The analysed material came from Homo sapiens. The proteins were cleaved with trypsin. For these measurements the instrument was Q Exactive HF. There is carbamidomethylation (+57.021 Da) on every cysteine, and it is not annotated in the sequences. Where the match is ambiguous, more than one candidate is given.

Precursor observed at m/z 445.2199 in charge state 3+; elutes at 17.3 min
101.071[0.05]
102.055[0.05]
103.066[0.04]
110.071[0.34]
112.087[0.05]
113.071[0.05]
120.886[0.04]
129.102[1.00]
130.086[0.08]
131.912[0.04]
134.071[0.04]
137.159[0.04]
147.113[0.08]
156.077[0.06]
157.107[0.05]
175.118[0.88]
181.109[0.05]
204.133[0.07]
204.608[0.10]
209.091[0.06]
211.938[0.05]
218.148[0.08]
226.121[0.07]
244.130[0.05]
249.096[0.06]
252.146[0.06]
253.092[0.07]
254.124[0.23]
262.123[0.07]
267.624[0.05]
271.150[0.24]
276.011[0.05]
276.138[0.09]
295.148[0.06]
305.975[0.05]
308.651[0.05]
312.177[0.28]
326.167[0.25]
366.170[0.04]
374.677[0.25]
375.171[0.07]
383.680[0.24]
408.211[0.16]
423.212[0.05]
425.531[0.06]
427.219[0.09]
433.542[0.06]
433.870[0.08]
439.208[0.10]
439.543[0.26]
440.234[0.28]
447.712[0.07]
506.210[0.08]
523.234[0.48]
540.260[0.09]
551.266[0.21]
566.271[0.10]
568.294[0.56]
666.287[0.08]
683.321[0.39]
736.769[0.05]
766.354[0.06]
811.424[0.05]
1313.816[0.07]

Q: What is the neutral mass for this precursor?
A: Taking the proton mass 1.00728 off the m/z and then multiplying by 3 gives 1332.638 Da.

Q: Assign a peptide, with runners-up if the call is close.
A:
* NRHDKDQQHR	near certain

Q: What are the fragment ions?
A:
175.118	y1
568.294	y4
523.234	b4
683.321	y5
110.071	imm. H
440.234	y3
312.177	y2
439.543	p-NH3+++
326.167	b5++
374.677	b6-H2O++
383.680	b6++
271.150	b2
254.124	b2-NH3
551.266	y4-NH3
408.211	b3
439.208	p-H2O+++
204.608	b3++
276.138	y4-NH3++
666.287	y5-NH3
506.210	b4-NH3
447.712	b7++
253.092	int HD
375.171	b6-NH3++
262.123	b4++
766.354	b6
295.148	y2-NH3
244.130	int DK
811.424	y6
423.212	y3-NH3
101.071	imm. Q
157.107	y1-H2O
112.087	imm. R-NH3